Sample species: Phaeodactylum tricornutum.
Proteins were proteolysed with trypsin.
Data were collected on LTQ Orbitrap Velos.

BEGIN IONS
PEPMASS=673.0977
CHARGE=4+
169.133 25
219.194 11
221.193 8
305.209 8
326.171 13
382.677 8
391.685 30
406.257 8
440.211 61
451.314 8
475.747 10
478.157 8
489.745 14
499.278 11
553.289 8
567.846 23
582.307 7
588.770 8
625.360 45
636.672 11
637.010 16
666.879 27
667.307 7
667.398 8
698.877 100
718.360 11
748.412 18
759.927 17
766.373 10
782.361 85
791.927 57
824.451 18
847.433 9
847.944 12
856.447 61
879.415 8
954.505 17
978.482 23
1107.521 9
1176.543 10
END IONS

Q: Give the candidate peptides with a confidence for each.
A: (+304.21)-TM(+15.99)NDPVESVM(+15.99)DSNAAALRK(+304.21)
Posterior probability: 99%
Competing matches: n/a

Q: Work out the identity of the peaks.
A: 305.209 cleaved tag; 326.171 internal PVE; 406.257 b1; 451.314 y1; 499.278 y11^3; 553.289 b2; 567.846 y8^2; 625.360 y9^2; 636.672 y15^3; 637.010 y15^3 iso1; 666.879 y10-CH4SO^2; 698.877 y10^2; 718.360 b4-CH4SO; 748.412 y11^2; 759.927 y12-CH4SO^2; 782.361 b4; 791.927 y12^2; 824.451 y13-CH4SO^2; 847.433 y13-H2O^2; 847.944 y13-NH3^2; 856.447 y13^2; 879.415 b5; 954.505 y15^2; 978.482 b6; 1107.521 b7; 1176.543 b8-H2O